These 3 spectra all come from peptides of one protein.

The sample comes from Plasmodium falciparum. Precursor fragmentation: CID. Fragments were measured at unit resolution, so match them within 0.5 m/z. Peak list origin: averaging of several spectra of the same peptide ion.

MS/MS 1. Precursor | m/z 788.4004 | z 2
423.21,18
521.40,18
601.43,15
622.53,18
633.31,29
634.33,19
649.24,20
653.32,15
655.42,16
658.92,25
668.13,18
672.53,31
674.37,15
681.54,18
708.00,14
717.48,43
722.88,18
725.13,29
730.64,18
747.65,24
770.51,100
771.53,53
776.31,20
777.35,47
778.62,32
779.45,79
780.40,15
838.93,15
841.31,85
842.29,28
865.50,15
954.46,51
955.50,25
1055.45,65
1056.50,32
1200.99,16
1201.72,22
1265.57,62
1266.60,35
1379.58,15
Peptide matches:
  VPNPLTISTTEM(ox)EK (prob. 99%)
Fragment annotation: y3 = 423.21; y5 = 653.32; y7 = 841.31; y8 = 954.46; y9 = 1055.45; y11 = 1265.57; y11 2+ = 633.31; y12 = 1379.58; b5 = 521.40; y12-H2O 2+ = 681.54; b7-H2O = 717.48; parent-H2O 2+ = 779.45; y7 isotope = 842.29; y8 isotope = 955.50; y9 isotope = 1056.50; y11 isotope = 1266.60

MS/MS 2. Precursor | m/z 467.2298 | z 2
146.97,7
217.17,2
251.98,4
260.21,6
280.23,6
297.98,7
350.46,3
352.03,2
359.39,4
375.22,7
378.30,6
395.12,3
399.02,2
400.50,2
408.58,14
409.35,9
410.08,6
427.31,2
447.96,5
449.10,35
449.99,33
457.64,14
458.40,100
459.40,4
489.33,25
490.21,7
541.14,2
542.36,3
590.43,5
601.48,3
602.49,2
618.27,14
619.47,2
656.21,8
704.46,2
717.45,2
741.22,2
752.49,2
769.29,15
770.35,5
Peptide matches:
  ESVENDIK (prob. 99%)
Fragment annotation: y1 = 146.97; y2 = 260.21; y3 = 375.22; y4 = 489.33; y5 = 618.27; y6 = 717.45; y6 2+ = 359.39; b2 = 217.17; b4-H2O = 427.31; b5-H2O = 541.14; b6-H2O = 656.21; b7-H2O = 769.29; parent-H2O 2+ = 458.40; y4 isotope = 490.21

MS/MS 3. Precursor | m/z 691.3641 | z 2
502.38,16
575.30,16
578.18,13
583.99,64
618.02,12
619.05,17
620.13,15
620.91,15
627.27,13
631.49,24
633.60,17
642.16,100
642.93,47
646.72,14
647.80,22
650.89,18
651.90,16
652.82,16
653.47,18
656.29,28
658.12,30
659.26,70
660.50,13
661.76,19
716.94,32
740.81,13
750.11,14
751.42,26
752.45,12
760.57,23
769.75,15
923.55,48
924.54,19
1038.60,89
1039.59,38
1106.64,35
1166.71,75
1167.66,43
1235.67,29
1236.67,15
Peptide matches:
  SKKDYEELLEK (prob. 99%)
Fragment annotation: y4 = 502.38; y5 = 631.49; y6 = 760.57; y7 = 923.55; y8 = 1038.60; y9 = 1166.71; y9 2+ = 583.99; b6 = 751.42; b9 = 1106.64; b10 = 1235.67; b6 isotope = 752.45; y7 isotope = 924.54; y8 isotope = 1039.59; y9 isotope = 1167.66; b10 isotope = 1236.67

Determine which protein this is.
Merozoite surface protein 1 (MSP1, Q8I0U8).